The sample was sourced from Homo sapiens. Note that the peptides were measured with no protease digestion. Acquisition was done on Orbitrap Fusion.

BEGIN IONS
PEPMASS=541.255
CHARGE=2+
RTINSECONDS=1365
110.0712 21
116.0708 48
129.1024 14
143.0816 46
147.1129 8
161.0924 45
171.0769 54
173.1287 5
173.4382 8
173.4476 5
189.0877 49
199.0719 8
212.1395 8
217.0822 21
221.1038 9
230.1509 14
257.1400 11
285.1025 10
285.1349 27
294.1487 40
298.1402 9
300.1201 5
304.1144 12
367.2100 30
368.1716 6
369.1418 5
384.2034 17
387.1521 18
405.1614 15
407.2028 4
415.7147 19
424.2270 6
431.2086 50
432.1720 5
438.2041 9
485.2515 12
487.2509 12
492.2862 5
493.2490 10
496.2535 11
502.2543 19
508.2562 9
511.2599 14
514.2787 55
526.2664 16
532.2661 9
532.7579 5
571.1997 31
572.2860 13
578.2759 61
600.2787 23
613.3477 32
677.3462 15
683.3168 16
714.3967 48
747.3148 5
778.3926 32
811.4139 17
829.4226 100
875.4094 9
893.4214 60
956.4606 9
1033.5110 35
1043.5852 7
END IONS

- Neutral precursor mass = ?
  1080.495 Da, found by subtracting 1.00728 from the m/z and multiplying the difference by 2.

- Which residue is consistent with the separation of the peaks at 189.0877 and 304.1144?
  The distance between the peaks is 115.0267, which fits the residue mass of aspartate (D), 115.0269.

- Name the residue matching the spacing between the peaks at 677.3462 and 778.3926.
  The residue mass of threonine (T) is 101.0477, which matches the gap of 101.0464.

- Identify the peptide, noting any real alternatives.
  STDTVFHM(ox)K
Posterior probability: 0.99

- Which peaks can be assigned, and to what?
  110.0712 Imm-H | 129.1024 y1-H2O | 147.1129 y1 | 161.0924 a2 | 171.0769 b2-H2O | 189.0877 b2 | 230.1509 y2-CH4SO | 294.1487 y2 | 304.1144 b3 | 367.2100 y3-CH4SO | 384.2034 internal VFH | 387.1521 b4-H2O | 405.1614 b4 | 431.2086 y3 | 432.1720 internal FHM(ox) | 438.2041 y7-H2O++ | 485.2515 internal TVFH | 514.2787 y4-CH4SO | 578.2759 y4 | 613.3477 y5-CH4SO | 677.3462 y5 | 714.3967 y6-CH4SO | 778.3926 y6 | 829.4226 y7-CH4SO | 875.4094 y7-H2O | 893.4214 y7